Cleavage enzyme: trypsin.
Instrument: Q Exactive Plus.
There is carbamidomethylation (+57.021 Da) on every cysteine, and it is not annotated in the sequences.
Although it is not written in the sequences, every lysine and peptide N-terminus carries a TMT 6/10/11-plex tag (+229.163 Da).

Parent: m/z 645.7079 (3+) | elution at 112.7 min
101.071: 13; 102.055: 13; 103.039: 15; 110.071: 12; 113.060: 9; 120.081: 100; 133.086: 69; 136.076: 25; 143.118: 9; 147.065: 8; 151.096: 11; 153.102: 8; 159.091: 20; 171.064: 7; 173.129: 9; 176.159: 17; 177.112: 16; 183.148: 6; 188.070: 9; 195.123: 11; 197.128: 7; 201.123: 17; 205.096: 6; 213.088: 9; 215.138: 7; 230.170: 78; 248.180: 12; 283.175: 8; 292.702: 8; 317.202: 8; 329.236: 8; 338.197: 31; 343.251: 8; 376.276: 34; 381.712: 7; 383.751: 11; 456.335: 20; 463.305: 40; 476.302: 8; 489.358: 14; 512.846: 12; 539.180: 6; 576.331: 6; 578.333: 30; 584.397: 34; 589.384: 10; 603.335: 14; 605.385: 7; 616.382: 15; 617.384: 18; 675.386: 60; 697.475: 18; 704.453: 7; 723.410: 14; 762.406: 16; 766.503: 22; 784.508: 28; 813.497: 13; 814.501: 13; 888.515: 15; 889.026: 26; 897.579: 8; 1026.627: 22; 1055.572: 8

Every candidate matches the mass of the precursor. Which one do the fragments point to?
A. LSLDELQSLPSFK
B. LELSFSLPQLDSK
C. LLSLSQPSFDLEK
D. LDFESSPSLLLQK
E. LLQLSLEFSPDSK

Best fit: E
Tally of matched b and y ions: 2 for A, 4 for B, 3 for C, 2 for D and 13 for E.

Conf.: 90%
Peak annotations: 376.276 is y1; 463.305 is y2; 578.333 is y3; 675.386 is y4; 338.197 is y4(2+); 762.406 is y5; 381.712 is y5(2+); 343.251 is b1; 456.335 is b2; 584.397 is b3; 697.475 is b4; 784.508 is b5; 897.579 is b6; 1026.627 is b7; 766.503 is b5-H2O; 173.129 is int(LS-CO); 201.123 is int(LS); 213.088 is int(PD); 101.071 is imm Q; 102.055 is imm E; 120.081 is imm F; 230.170 is intact tag